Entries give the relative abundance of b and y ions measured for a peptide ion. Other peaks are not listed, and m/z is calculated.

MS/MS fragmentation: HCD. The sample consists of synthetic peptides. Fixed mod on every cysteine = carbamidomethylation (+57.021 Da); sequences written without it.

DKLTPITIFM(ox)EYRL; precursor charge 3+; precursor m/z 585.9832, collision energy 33
#1 132.102   23.4 y1
#2 229.634   1.5 b4^2+
#3 244.129   18.5 b2
#4 278.160   6.0 b5^2+
#5 288.203   19.6 y2
#6 334.703   2.2 b6^2+
#7 357.213   10.9 b3
#8 364.176   10.8 y5^2+
#9 385.226   21.5 b7^2+
#10 437.710   55.5 y6^2+
#11 441.768   1.9 b8^2+
#12 451.266   52.7 y3
#13 458.261   66.4 b4
#14 494.252   4.2 y7^2+
#15 515.303   2.1 b9^2+
#16 555.314   29.1 b5
#17 580.309   75.6 y4
#18 649.844   5.1 y10^2+
#19 668.398   36.8 b6
#20 727.344   84.7 y5
#21 769.445   54.6 b7
#22 874.413   100.0 y6
#23 882.529   24.1 b8
#24 987.497   20.4 y7
#25 1029.598   2.7 b9
#26 1088.544   15.7 y8

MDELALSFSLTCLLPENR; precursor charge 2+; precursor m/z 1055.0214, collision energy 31
#1 175.119   4.3 y1
#2 247.075   9.8 b2
#3 289.162   13.9 y2
#4 376.117   18.9 b3
#5 418.204   1.4 y3
#6 489.201   7.0 b4
#7 515.257   100.0 y4
#8 560.238   11.0 b5
#9 628.341   18.4 y5
#10 673.323   3.4 b6
#11 741.425   5.6 y6
#12 760.355   4.0 b7
#13 901.456   12.2 y7
#14 1002.504   16.8 y8
#15 1115.588   10.3 y9
#16 1202.620   24.1 y10
#17 1349.688   17.6 y11
#18 1436.720   30.3 y12
#19 1549.804   9.6 y13
#20 1620.841   5.1 y14

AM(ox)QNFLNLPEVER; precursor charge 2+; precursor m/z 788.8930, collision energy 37
#1 175.119   33.5 y1
#2 219.080   26.8 b2
#3 304.162   12.0 y2
#4 347.138   7.8 b3
#5 403.230   21.8 y3
#6 461.181   5.8 b4
#7 532.273   5.7 y4
#8 608.250   6.6 b5
#9 629.325   100.0 y5
#10 721.334   0.8 b6
#11 742.409   31.3 y6
#12 753.375   0.5 y12^2+
#13 835.377   0.5 b7
#14 856.452   55.7 y7
#15 948.461   0.6 b8
#16 969.536   47.3 y8
#17 1116.605   27.4 y9
#18 1230.648   21.6 y10
#19 1358.706   12.7 y11

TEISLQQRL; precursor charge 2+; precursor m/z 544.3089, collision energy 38
#1 132.102   0.3 y1
#2 231.098   65.4 b2
#3 288.203   3.9 y2
#4 344.182   2.5 b3
#5 416.262   9.9 y3
#6 544.320   26.5 y4
#7 657.404   21.3 y5
#8 744.436   100.0 y6
#9 857.520   57.1 y7
#10 986.563   3.4 y8

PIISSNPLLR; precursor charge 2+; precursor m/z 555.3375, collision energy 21
#1 175.119   5.4 y1
#2 211.144   95.4 b2
#3 288.203   1.8 y2
#4 324.228   31.1 b3
#5 411.260   9.2 b4
#6 450.269   5.4 y8^2+
#7 498.340   10.6 y4
#8 506.811   3.2 y9^2+
#9 612.383   7.7 y5
#10 699.415   16.0 y6
#11 786.447   55.3 y7
#12 899.531   100.0 y8
#13 935.556   2.0 b9
#14 1012.615   6.0 y9

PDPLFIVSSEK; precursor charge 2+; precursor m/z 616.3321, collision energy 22
#1 147.113   1.8 y1
#2 213.087   66.3 b2
#3 276.155   0.4 y2
#4 310.140   3.8 b3
#5 363.187   2.3 y3
#6 423.224   9.3 b4
#7 450.219   6.4 y4
#8 461.766   0.4 y8^2+
#9 510.292   100.0 y9^2+
#10 549.288   9.6 y5
#11 567.806   8.7 y10^2+
#12 570.292   6.5 b5
#13 662.372   13.5 y6
#14 683.376   4.8 b6
#15 782.445   3.6 b7
#16 809.440   20.1 y7
#17 869.477   1.3 b8
#18 922.524   3.8 y8
#19 956.509   0.4 b9
#20 1019.577   75.4 y9
#21 1085.551   0.4 b10
#22 1134.604   7.3 y10

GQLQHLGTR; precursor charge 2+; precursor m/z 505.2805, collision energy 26
#1 175.119   20.3 y1
#2 186.087   98.2 b2
#3 292.169   9.5 y5^2+
#4 299.171   30.3 b3
#5 333.188   59.7 y3
#6 412.741   59.2 y7^2+
#7 446.272   50.4 y4
#8 564.289   8.6 b5
#9 583.331   100.0 y5
#10 677.373   32.8 b6
#11 711.390   84.5 y6
#12 824.474   83.4 y7

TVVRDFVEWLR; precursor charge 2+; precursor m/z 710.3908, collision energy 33
#1 175.119   95.7 y1
#2 201.123   51.0 b2
#3 288.203   10.4 y2
#4 300.192   4.2 b3
#5 456.293   14.4 b4
#6 473.753   2.6 b8^2+
#7 474.282   69.7 y3
#8 560.799   7.7 y8^2+
#9 566.793   4.7 b9^2+
#10 571.320   32.7 b5
#11 603.325   13.6 y4
#12 610.333   11.4 y9^2+
#13 659.867   5.1 y10^2+
#14 702.393   30.4 y5
#15 718.388   9.6 b6
#16 817.457   17.6 b7
#17 849.462   41.9 y6
#18 946.499   100.0 b8
#19 964.489   40.4 y7
#20 1120.590   1.9 y8
#21 1132.579   39.5 b9
#22 1245.663   25.6 b10

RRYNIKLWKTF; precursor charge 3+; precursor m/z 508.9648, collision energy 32
#1 157.108   2.8 b2^2+
#2 166.086   72.5 y1
#3 267.134   43.1 y2
#4 295.662   3.3 b4^2+
#5 395.229   6.4 y3
#6 416.251   19.7 b6^2+
#7 472.793   13.9 b7^2+
#8 476.273   6.3 b3
#9 565.833   41.9 b8^2+
#10 629.880   100.0 b9^2+
#11 680.404   8.7 b10^2+
#12 703.400   4.4 b5
#13 944.579   4.8 b7

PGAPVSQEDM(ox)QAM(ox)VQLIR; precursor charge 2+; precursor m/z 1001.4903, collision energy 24
#1 175.119   30.1 y1
#2 226.119   20.0 b3
#3 323.171   8.5 b4
#4 401.287   13.2 y3
#5 422.240   21.8 b5
#6 509.272   11.5 b6
#7 529.346   19.2 y4
#8 637.330   11.6 b7
#9 766.373   10.2 b8
#10 846.487   9.5 y7
#11 881.400   23.8 b9
#12 888.935   100.0 y15^2+
#13 924.453   9.7 y16^2+
#14 974.545   12.6 y8
#15 1121.581   19.1 y9
#16 1156.494   10.7 b11
#17 1236.608   12.6 y10
#18 1365.650   13.5 y11
#19 1580.741   16.3 y13

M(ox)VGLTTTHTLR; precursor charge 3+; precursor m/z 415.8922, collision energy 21
#1 175.119   1.8 y1
#2 247.111   12.4 b2
#3 263.658   4.6 y4^2+
#4 288.203   1.3 y2
#5 304.133   2.2 b3
#6 314.182   4.0 y5^2+
#7 364.706   13.2 y6^2+
#8 389.251   6.1 y3
#9 415.230   27.9 y7^2+
#10 471.772   7.3 y8^2+
#11 500.283   100.0 y9^2+
#12 526.310   8.4 y4
#13 549.817   12.4 y10^2+
#14 627.357   4.9 y5
#15 728.405   5.1 y6
#16 829.453   4.4 y7

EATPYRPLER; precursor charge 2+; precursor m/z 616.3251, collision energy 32
#1 175.119   100.0 y1
#2 201.087   33.5 b2
#3 302.135   7.2 b3
#4 304.162   4.2 y2
#5 465.761   27.0 y7^2+
#6 514.298   47.8 y4
#7 516.285   14.2 y8^2+
#8 551.804   81.2 y9^2+
#9 718.352   10.1 b6
#10 928.489   7.9 b8
#11 930.516   9.9 y7
#12 1057.531   54.1 b9

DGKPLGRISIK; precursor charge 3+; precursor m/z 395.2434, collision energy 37
#1 147.113   75.0 y1
#2 173.056   7.3 b2
#3 256.147   1.8 b5^2+
#4 260.197   10.2 y2
#5 301.151   4.9 b3
#6 337.221   3.8 y6^2+
#7 347.229   12.0 y3
#8 362.709   9.3 b7^2+
#9 393.763   13.8 y7^2+
#10 398.203   3.4 b4
#11 419.251   2.2 b8^2+
#12 442.290   87.0 y8^2+
#13 460.313   5.0 y4
#14 462.767   3.7 b9^2+
#15 506.337   2.0 y9^2+
#16 511.287   1.8 b5
#17 616.414   2.5 y5
#18 673.436   91.7 y6
#19 724.410   1.2 b7
#20 786.520   100.0 y7
#21 883.572   17.6 y8
#22 924.526   3.2 b9

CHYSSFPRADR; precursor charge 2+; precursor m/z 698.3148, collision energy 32
#1 175.119   100.0 y1
#2 298.097   85.4 b2
#3 361.183   8.2 y3
#4 461.160   20.6 b3
#5 548.192   9.1 b4
#6 549.770   7.7 y9^2+
#7 611.259   9.1 b10^2+
#8 618.299   10.1 y10^2+
#9 1098.533   15.8 y9
#10 1221.511   43.9 b10